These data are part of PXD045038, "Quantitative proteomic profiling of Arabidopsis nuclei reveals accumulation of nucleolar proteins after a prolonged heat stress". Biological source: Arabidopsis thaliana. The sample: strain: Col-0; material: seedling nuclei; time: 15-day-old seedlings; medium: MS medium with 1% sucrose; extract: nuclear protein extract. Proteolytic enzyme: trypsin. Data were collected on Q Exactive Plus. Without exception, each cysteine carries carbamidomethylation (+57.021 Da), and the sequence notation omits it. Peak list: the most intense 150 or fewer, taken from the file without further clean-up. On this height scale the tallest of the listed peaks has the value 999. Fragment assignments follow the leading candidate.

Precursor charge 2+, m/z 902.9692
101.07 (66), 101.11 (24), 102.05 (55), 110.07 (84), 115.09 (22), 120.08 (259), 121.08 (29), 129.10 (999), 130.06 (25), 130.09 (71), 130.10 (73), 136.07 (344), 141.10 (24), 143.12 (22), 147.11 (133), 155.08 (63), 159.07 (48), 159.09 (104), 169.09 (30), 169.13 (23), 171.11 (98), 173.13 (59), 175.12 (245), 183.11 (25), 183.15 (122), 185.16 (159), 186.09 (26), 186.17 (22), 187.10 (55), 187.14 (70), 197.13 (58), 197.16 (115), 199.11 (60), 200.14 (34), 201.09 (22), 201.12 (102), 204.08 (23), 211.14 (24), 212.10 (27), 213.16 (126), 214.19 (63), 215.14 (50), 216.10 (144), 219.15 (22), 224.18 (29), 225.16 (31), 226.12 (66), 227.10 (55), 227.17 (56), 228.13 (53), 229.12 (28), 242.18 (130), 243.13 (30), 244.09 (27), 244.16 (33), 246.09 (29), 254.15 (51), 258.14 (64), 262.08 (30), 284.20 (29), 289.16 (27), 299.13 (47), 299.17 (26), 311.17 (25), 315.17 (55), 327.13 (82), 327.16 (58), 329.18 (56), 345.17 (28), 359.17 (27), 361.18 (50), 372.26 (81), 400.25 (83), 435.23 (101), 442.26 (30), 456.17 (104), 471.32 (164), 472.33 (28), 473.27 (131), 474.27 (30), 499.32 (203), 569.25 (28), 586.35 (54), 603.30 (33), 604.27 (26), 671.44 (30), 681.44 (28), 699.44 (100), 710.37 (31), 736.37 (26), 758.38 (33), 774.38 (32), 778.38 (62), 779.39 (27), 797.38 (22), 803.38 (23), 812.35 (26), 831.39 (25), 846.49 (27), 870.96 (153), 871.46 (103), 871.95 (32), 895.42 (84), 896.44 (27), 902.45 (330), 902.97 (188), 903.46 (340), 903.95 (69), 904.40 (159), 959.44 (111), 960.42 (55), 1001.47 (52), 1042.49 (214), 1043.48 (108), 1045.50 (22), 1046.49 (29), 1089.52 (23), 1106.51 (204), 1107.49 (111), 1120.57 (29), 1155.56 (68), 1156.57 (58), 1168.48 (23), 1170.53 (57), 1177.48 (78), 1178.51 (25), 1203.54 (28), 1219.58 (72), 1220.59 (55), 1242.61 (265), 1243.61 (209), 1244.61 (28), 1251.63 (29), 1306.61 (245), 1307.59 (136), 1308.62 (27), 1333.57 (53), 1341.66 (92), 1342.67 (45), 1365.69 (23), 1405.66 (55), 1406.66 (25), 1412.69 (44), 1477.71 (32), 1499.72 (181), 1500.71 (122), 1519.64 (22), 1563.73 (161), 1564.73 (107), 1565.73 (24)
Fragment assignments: y1 = 175.12; y3 = 435.23; y6 = 812.35; y7 = 959.44; y8 = 1106.51; y9 = 1219.58; y10 = 1306.61; y11 = 1405.66; y13 = 1563.73; b2 = 242.18; b4 = 400.25; b5 = 499.32; b6 = 586.35; b7 = 699.44; y7-CH4SO = 895.42; y8-CH4SO = 1042.49; y10-CH4SO = 1242.61; b2-H2O = 224.18; b2-NH3 = 225.16; b7-H2O = 681.44; a1 = 101.11; a2 = 214.19; a4 = 372.26; a7 = 671.44; p++ = 902.97; int(SAV) = 258.14; int(SAVS) = 345.17; imm(E) = 102.05; imm(F) = 120.08; imm(Y) = 136.07; imm(F) M+1 = 121.08; p++ M+1 = 903.46; y9 M+1 = 1220.59; y10-CH4SO M+1 = 1243.61; y10-CH4SO M+2 = 1244.61; y11 M+1 = 1406.66; y13 M+1 = 1564.73; y13 M+2 = 1565.73
Assignment: KISAVSIFFETM[Oxidation]PYR
Estimated probability: 0.99
Error: +0.5 ppm | Bonds covered: 9 of 14 | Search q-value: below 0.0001 | Neutral mass: 1803.924 Da